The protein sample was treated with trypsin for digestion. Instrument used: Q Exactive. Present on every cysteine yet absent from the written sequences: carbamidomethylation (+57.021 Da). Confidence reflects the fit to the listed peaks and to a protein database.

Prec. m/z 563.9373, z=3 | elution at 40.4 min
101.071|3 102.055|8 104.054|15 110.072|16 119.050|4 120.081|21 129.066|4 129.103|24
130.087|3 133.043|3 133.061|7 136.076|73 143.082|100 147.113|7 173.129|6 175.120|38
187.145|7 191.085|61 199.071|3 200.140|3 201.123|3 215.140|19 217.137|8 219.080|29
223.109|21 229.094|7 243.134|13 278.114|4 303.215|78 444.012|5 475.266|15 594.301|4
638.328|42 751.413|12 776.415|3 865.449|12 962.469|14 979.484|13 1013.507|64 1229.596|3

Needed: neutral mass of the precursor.
Result 1688.790 Da; calc: (m/z − 1.00728) × 3.

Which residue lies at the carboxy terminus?
R, arginine.

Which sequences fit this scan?
1. SMIESYNNLYGDKR - confident

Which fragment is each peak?
175.12 [y1], 303.22 [y2], 475.27 [y4], 638.33 [y5], 751.41 [y6], 865.45 [y7], 1229.60 [y10], 219.08 [b2], 962.47 [y8-NH3], 191.09 [a2], 215.14 [int. IE-CO], 229.09 [int. NN], 243.13 [int. IE], 278.11 [int. YN], 102.06 [Imm-E], 104.05 [Imm-M], 136.08 [Imm-Y]

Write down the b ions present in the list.
b2.

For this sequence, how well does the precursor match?
The theoretical m/z is 563.9349, which gives an error of +4.3 ppm.

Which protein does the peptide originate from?
Peptidase M20 dimerisation domain-containing protein (HMPREF9195_00458, A0AA87TFN8, Treponema medium), residues 358 to 371.

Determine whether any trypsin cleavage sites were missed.
Uncut after K13; total 1.